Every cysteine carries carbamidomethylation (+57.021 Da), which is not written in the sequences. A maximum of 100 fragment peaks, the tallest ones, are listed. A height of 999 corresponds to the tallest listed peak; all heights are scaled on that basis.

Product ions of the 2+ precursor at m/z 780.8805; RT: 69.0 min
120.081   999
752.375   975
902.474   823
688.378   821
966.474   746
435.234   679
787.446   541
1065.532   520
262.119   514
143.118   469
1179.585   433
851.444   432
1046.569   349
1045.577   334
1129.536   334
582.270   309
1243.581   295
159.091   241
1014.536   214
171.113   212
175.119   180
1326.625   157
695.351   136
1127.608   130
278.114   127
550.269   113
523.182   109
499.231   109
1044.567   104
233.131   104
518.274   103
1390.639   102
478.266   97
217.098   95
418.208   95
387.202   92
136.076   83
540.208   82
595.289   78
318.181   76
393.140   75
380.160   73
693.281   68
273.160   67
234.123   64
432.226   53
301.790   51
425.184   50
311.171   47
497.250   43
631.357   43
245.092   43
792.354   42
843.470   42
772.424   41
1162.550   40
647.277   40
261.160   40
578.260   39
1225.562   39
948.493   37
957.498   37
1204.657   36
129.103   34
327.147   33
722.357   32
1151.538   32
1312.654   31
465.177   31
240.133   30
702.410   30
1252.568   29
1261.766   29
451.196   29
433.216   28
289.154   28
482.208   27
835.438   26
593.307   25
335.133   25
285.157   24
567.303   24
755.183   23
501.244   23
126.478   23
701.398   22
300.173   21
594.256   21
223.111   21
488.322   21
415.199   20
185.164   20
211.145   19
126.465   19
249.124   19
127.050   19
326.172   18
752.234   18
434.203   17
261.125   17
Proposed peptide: GIFNYDVGLM[Oxidation]PYR, probability 0.99
Modified residues: oxidation on M10; Monoisotopic mass: 1559.7443 Da; Precursor error: +1.4 ppm; Bonds covered: 10 of 12; Protein: diacylglycerol O-acyltransferase (SMACR_04324, A0A8S9A6D7)
Fragment ions: 120.081 [imm. F] | 752.375 [y6] | 902.474 [y8-CH4SO] | 688.378 [y6-CH4SO] | 966.474 [y8] | 435.234 [y3] | 787.446 [y7-CH4SO] | 1065.532 [y9-CH4SO] | 262.119 [internal FN] | 143.118 [a2] | 1179.585 [y10-CH4SO] | 851.444 [y7] | 1129.536 [y9] | 582.270 [y4] | 1243.581 [y10] | 171.113 [b2] | 175.119 [y1] | 695.351 [y5] | 278.114 [internal NY] | 233.131 [internal LM[Oxidation]-CO] | 518.274 [y4-CH4SO] | 1390.639 [y11] | 418.208 [y3-NH3] | 136.076 [imm. Y] | 540.208 [internal FNYD] | 595.289 [b5] | 318.181 [b3] | 393.140 [internal NYD] | 693.281 [b6-NH3] | 234.123 [internal FN-CO] | 432.226 [b4] | 425.184 [internal FNY] | 631.357 [y5-CH4SO] | 792.354 [b7-NH3] | 261.160 [internal IF] | 578.260 [b5-NH3] | 1225.562 [y10-H2O] | 300.173 [b3-H2O] | 415.199 [b4-NH3] | 261.125 [internal LM[Oxidation]]

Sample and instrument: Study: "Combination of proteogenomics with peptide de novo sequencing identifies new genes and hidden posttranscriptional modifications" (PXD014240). Sample: Sordaria macrospora. Protein digestion was performed with trypsin.